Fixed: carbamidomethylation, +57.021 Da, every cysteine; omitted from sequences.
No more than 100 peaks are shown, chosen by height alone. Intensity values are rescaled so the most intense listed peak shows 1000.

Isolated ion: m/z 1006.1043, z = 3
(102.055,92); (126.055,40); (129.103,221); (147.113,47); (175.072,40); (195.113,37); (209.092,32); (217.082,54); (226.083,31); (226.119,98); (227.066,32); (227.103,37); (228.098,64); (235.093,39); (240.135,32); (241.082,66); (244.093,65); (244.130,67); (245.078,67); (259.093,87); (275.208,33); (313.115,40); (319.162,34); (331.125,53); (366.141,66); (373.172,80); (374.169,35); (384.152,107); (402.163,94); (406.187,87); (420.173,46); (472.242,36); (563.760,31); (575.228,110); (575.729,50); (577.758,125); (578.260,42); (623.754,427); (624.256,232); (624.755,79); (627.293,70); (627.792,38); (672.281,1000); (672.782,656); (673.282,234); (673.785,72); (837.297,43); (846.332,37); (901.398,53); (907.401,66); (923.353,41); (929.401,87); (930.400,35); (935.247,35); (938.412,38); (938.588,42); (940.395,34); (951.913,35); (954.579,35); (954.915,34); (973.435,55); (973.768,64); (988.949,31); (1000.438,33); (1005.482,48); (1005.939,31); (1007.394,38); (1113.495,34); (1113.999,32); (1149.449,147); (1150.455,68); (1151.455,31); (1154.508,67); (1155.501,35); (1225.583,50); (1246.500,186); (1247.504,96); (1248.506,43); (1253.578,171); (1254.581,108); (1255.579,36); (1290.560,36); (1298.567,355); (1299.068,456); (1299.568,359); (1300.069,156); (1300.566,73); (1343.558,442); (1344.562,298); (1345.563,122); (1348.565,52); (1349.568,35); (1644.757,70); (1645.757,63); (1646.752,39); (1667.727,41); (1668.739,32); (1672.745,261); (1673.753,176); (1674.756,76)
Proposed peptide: SSSSAPGSEESARDPQVPPPEEESGDCAR at M+1 [highly likely, 90%]
Molecular formula: C119H187N37O53S
Calculated monoisotopic mass: 3014.2796 Da
Intensity explained: 73%
Backbone bonds with an ion: 9 of 28
Assigned peaks: 102.055: imm. E, 175.072: b2, 195.113: int(PP), 209.092: int(PE-H2O), 217.082: int(SE), 226.119: int(PQ), 227.103: int(PE), 241.082: int(EE-H2O), 244.093: b3-H2O, 259.093: int(EE), 331.125: b4-H2O, 402.163: b5-H2O, 406.187: y3, 420.173: b5, 575.228: y10++, 575.729: y10++ isotope, 623.754: y11++, 624.256: y11++ isotope, 624.755: y11++ 2nd isotope, 672.281: y12++, 672.782: y12++ isotope, 673.282: y12++ 2nd isotope, 673.785: y12++ 3rd isotope, 923.353: y8, 1113.495: y20++, 1113.999: y20++ isotope, 1149.449: y10, 1150.455: y10 isotope, 1151.455: y10 2nd isotope, 1246.500: y11, 1247.504: y11 isotope, 1248.506: y11 2nd isotope, 1298.567: y24++, 1299.068: y24++ isotope, 1299.568: y24++ 2nd isotope, 1300.069: y24++ 3rd isotope, 1343.558: y12, 1344.562: y12 isotope, 1345.563: y12 2nd isotope, 1348.565: b14, 1349.568: b14 isotope, 1644.757: a17, 1645.757: a17 isotope, 1646.752: a17 2nd isotope, 1667.727: y15, 1668.739: y15 isotope, 1672.745: b17, 1673.753: b17 isotope, 1674.756: b17 2nd isotope

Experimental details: The sample was obtained from Homo sapiens. The sample: material: bladder tissue; method: LC-MS/MS, Q Exactive HF. Acquired with HCD fragmentation.